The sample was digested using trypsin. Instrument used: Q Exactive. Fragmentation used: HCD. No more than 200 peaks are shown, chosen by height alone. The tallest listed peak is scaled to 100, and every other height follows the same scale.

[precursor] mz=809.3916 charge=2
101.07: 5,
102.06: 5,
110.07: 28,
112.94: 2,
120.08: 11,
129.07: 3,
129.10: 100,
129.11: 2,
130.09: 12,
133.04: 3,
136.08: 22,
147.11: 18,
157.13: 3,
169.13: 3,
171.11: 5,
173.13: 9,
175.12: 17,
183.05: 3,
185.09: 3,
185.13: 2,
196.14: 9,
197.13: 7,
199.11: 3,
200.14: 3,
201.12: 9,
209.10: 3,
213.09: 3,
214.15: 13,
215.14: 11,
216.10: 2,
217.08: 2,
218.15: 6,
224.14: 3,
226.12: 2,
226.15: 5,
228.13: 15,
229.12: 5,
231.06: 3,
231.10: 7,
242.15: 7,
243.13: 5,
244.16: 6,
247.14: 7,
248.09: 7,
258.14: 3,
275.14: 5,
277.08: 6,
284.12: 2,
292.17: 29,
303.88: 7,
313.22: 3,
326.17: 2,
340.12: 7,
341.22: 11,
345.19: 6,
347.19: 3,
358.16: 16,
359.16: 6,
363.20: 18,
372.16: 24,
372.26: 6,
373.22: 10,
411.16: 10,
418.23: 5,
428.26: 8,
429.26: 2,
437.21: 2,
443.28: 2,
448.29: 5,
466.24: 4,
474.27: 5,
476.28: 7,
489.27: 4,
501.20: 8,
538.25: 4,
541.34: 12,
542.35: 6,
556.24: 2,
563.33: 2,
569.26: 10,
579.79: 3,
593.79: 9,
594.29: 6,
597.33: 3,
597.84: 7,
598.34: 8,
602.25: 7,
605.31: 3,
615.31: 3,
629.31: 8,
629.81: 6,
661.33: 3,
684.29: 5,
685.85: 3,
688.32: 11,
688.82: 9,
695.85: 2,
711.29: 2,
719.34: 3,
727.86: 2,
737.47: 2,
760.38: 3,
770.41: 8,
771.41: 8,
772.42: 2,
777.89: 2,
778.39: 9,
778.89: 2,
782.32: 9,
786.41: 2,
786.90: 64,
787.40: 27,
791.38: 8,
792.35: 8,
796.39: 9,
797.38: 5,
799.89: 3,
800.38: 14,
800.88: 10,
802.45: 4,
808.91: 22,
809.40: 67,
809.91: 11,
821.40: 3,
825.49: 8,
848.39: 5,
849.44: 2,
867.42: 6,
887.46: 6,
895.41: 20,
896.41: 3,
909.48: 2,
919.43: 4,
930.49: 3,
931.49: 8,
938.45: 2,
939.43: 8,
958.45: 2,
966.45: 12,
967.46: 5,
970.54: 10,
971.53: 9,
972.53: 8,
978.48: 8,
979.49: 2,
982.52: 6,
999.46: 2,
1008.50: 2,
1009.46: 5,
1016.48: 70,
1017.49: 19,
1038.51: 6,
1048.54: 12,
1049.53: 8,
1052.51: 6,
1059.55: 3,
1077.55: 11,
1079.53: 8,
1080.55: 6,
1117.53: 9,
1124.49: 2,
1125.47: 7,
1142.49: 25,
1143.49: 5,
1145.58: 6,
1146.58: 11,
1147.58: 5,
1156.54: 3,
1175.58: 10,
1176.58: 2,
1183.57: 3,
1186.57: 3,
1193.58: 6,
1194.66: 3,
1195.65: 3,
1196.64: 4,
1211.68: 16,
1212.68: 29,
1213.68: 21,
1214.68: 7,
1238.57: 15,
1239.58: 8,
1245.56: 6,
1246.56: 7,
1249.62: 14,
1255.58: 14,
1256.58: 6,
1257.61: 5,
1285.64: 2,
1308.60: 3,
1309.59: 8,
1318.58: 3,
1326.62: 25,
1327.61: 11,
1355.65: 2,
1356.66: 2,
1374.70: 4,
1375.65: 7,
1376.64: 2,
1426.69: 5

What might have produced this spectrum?
YKAISEELDHALND
Confidence in the match: high
Runners-up: -

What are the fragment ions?
  102.06 imm(E)
  110.07 imm(H)
  136.08 imm(Y)
  231.06 y2-NH3+
  248.09 y2+
  275.14 b2-NH3+
  292.17 b2+
  313.22 internal-KAI
  345.19 b3-H2O+
  358.16 internal-ELD
  359.16 internal-ELD M+1
  363.20 b3+
  437.21 internal-LDHA
  448.29 a4+
  476.28 b4+
  569.26 y5+
  593.79 b10++
  594.29 b10++ M+1
  629.31 b11++
  629.81 b11++ M+1
  684.29 y6+
  685.85 b12++
  719.34 y13-NH3++
  727.86 y13++
  797.38 y7+
  800.38 precursor-H2O++
  800.88 precursor-H2O++ M+1
  809.40 precursor++
  821.40 b7+
  1049.53 b9+
  1124.49 y10-H2O+
  1125.47 y10-NH3+
  1142.49 y10+
  1143.49 y10+ M+1
  1186.57 b10+
  1255.58 y11+
  1256.58 y11+ M+1
  1257.61 b11+
  1308.60 y12-H2O+
  1309.59 y12-NH3+
  1326.62 y12+
  1327.61 y12+ M+1

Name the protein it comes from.
Tropomyosin alpha-3 chain (TPM3, P06753), residues 268 to 281 (shared; other genes: 1).

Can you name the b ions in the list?
b2, b3, b4, b7, b9, b10, b11 and b12.

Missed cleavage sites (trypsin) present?
1, C-terminal to K2.

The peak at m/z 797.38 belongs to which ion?
The ion observed at m/z 797.38 is y7+. It represents the last 7 residues (LDHALND), charge 1+.